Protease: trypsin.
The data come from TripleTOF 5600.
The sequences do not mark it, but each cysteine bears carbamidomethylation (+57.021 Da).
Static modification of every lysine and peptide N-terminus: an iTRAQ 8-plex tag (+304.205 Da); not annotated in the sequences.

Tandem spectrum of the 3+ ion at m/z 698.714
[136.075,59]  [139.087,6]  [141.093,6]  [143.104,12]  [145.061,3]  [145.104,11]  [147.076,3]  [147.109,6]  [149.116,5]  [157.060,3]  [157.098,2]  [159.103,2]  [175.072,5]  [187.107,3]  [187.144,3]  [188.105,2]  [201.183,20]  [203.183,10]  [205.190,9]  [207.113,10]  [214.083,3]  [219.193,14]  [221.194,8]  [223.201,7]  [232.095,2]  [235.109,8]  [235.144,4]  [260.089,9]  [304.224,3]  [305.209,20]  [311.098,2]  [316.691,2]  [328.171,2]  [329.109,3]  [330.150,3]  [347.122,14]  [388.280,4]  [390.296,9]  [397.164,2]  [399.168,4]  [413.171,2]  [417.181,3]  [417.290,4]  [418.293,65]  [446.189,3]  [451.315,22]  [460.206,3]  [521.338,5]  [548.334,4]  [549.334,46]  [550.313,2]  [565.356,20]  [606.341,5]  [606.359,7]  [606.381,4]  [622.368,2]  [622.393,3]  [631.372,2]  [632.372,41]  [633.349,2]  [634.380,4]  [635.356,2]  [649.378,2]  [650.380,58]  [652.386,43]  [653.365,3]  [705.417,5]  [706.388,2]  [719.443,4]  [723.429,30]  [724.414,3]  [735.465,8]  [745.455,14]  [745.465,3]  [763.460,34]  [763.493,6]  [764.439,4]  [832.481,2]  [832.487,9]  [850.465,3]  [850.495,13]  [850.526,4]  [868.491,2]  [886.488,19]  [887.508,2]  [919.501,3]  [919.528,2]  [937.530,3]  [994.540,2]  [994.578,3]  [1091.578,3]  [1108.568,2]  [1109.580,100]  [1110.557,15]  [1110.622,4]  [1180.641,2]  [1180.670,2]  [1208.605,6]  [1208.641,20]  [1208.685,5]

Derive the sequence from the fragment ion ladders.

For precursor m/z 698.714 and charge 3+: neutral mass 2093.120 Da.

The y ions, taken from the C-terminus, build up from water plus a proton (19.018):
y1 451.315: +432.297 = K(+304.21)
y2 565.356: +114.041 = N
y3 652.386: +87.030 = S
y4 723.429: +71.043 = A
y5 886.488: +163.059 = Y
MH+ - last y ion: 1207.64 = a gap (residues unknown)

The b series goes from the N-terminus, and its starting value is a proton (1.007):
b1 418.293: +417.286 = L/I with the terminal +304.21
b2 549.334: +131.041 = M
b3 650.380: +101.046 = T
b4 763.460: +113.080 = L/I
b5 850.495: +87.035 = S
b6 937.530: +87.035 = S
b7 994.540: +57.010 = G
b8 1109.580: +115.040 = D
b9 1208.641: +99.061 = V

The peptide IMTISSGDVYASNK is the match, with a theoretical mass of 2093.129 Da. The mass differences alone cannot distinguish L from I.

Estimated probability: 0.99
Fragment assignments:
mz,ion
451.32,y1
565.36,y2
652.39,y3
723.43,y4
886.49,y5
418.29,b1
549.33,b2
650.38,b3
763.46,b4
850.50,b5
937.53,b6
994.54,b7
1109.58,b8
1208.64,b9
548.33,y2-NH3
634.38,y3-H2O
635.36,y3-NH3
705.42,y4-H2O
632.37,b3-H2O
745.46,b4-H2O
832.49,b5-H2O
390.30,a1
521.34,a2
622.39,a3
735.47,a4
1180.64,a9
145.06,int SG
147.08,int SS-CO
157.06,int SS-H2O
175.07,int SS
136.08,immonium Y
305.21,intact tag